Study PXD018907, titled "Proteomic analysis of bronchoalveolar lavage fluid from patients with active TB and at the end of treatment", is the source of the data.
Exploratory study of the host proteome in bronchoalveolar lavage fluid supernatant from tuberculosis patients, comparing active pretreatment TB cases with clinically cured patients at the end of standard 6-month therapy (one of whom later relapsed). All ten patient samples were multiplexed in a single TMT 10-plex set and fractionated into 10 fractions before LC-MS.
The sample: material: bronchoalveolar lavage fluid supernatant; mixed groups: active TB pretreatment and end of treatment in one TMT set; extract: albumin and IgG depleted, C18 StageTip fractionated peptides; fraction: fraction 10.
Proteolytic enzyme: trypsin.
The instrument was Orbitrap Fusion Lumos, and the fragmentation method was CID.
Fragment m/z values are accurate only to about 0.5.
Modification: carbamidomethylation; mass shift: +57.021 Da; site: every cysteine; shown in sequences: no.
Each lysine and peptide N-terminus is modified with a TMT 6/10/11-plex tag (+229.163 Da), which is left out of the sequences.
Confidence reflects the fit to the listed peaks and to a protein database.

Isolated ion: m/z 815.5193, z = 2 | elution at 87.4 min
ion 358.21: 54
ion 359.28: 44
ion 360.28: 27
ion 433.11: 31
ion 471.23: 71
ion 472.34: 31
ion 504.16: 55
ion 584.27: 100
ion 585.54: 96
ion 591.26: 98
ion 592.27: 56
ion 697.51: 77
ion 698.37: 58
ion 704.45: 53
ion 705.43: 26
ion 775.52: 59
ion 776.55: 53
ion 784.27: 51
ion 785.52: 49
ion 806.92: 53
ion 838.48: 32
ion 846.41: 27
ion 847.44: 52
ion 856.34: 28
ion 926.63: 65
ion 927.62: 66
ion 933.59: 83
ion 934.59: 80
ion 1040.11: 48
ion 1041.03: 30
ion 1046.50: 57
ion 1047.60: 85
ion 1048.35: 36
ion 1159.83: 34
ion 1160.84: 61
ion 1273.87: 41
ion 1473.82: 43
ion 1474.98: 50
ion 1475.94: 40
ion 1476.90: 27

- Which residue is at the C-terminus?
  It is lysine (K).

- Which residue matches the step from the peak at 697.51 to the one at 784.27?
  Gap 86.76: serine (S), residue mass 87.03.

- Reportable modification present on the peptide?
  Modifications to report: none.

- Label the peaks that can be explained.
  433.11 → y2 +GK
504.16 → y3 +A
591.26 → y4 +S
704.45 → y5 +L
775.52 → y6 +A
846.41 → y7 +A
933.59 → y8 +S
1046.50 → y9 +L
1159.83 → y10 +L
358.21 → b1 +Q
471.23 → b2 +L
584.27 → b3 +L
697.51 → b4 +L
784.27 → b5 +S
926.63 → b7 +AA
806.92 → precursor-H2O++
472.34 → b2 isotope
705.43 → y5 isotope

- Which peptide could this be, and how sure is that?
  QLLLSAALSAGK
Match probability: 99%
Next best: none close

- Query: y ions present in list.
  y2, y3, y4, y5, y6, y7, y8, y9 and y10.